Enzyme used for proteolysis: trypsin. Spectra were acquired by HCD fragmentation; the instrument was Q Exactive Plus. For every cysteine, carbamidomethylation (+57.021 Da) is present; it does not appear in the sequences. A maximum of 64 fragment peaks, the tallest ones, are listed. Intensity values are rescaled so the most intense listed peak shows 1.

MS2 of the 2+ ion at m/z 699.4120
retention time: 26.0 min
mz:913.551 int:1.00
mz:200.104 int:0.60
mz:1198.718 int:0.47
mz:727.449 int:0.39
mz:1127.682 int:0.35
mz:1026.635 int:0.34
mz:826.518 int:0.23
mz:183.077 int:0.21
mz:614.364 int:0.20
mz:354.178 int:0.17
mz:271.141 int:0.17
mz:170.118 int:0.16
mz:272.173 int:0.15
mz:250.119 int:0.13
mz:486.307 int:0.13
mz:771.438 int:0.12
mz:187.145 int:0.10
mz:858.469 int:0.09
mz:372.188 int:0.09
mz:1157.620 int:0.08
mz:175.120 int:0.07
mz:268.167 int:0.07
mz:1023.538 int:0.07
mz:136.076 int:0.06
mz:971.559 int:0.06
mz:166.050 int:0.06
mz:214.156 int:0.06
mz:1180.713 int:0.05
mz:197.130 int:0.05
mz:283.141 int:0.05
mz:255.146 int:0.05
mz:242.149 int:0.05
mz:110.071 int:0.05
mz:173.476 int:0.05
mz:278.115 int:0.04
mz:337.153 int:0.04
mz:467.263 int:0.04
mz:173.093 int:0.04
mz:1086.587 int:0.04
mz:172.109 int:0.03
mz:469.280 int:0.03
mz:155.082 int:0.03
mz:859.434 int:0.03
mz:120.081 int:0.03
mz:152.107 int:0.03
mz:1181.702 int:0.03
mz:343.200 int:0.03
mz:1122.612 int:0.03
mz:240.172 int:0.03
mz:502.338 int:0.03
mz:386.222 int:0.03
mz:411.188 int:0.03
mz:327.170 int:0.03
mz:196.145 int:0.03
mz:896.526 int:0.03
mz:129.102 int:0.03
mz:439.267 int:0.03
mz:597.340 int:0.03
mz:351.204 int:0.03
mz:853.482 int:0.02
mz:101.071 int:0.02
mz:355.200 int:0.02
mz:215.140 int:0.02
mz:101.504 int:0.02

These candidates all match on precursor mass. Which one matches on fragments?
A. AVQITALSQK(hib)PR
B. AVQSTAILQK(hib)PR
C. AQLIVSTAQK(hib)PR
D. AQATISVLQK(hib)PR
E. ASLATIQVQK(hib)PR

Result: D, AQATISVLQK(hib)PR. In terms of matched b and y ions, the counts are 4 for A, 5 for B, 6 for C, 13 for D and 5 for E.

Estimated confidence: 0.90
Peak labels: y7 (913.551), b2 (200.104), y10 (1198.718), y5 (727.449), y9 (1127.682), y8 (1026.635), y6 (826.518), b2-NH3 (183.077), y4 (614.364), b4-H2O (354.178), b3 (271.141), y2 (272.173), y3 (486.307), internal TI-CO (187.145), b4 (372.188), y1 (175.120), internal LQ-CO (214.156), y10-H2O (1180.713), internal TI-H2O (197.130), y2-NH3 (255.146), internal LQ (242.149), b5-H2O (467.263), internal AT (173.093), a2 (172.109), y3-NH3 (469.280), internal AT-H2O (155.082), y10-NH3 (1181.702), internal QK(hib) (343.200), y7-NH3 (896.526), y4-NH3 (597.340), imm. Q (101.071), internal TI (215.140)